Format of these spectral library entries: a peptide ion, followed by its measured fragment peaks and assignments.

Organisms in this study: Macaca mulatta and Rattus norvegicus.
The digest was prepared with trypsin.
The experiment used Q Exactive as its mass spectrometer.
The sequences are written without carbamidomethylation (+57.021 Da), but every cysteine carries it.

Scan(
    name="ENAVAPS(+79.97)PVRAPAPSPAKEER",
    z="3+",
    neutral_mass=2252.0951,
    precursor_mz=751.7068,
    masses=[171.112,175.118,199.071,226.081,227.114,244.092,244.141,245.074,269.124,285.155,297.118,304.160,315.129,316.107,351.165,359.132,365.197,368.191,369.175,386.161,386.210,396.185,397.171,414.196,415.189,439.100,440.210,457.110,457.238,485.236,557.969,610.274,654.328,663.334,698.383,703.311,729.386,743.909,776.440,787.425,792.905,801.423,826.945,827.435,835.949,844.955,862.470,862.958,871.469,884.939,895.466,913.473,920.456,920.974,921.490,942.518,956.522,969.985,970.500,1013.548,1047.465,1064.523,1081.560,1162.483],
    heights=[38,93,36,121,34,162,39,41,78,37,237,99,319,63,66,49,54,105,85,56,31,118,56,80,32,139,35,162,32,32,32,34,226,48,70,183,196,36,38,73,34,78,51,70,1000,57,37,44,427,241,36,50,146,223,171,50,72,45,34,42,69,38,38,38],
    assignment=["int AV","y1","","b2-H2O","","b2","","","","int NAV","b3-H2O","y2","b3","","","","y6++","","","","","b4-H2O","b4-NH3","b4","y3-H2O","","","","y8++","b5","","","","","","","y6","y14-H2O++","","y15-H3PO4++","","","","","y16-H3PO4++","","","","y17-H3PO4++","y16++","y8-H2O","y8","y17++","","","","y19-H3PO4++","y18++","","y20-H3PO4++","","","y10",""]
)
Confidence: probable, 95%

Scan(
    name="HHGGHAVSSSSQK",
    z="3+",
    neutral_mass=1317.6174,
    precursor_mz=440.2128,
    masses=[101.071,102.054,110.071,112.086,116.070,120.080,129.065,129.101,130.085,136.061,136.074,137.008,143.116,147.112,157.059,157.096,159.076,175.117,195.087,209.101,226.116,240.132,244.091,249.618,252.108,257.159,258.097,258.143,263.615,275.123,285.138,299.133,349.163,383.180,389.165,423.729,460.202,481.742,509.751,526.223,532.285,536.267,591.786,597.256,606.273,623.294,722.360,793.399],
    heights=[125,145,1000,33,47,130,49,569,244,328,107,33,200,321,40,35,40,114,59,49,32,123,33,511,48,40,56,59,603,245,41,257,38,44,65,124,55,35,145,155,102,38,59,111,41,469,160,61],
    assignment=["imm Q","","imm H","","","","","y1-H2O","y1-NH3","","","","","y1","","","","","b4++","int HA","","","","","int HGG","y2-H2O","","y2-NH3","b5++","b2","","b6++","","b8-H2O++","b4","","","","","b5","","y5","","b6","y6-NH3","y6","y7","y8"]
)
Confidence: secure, 99%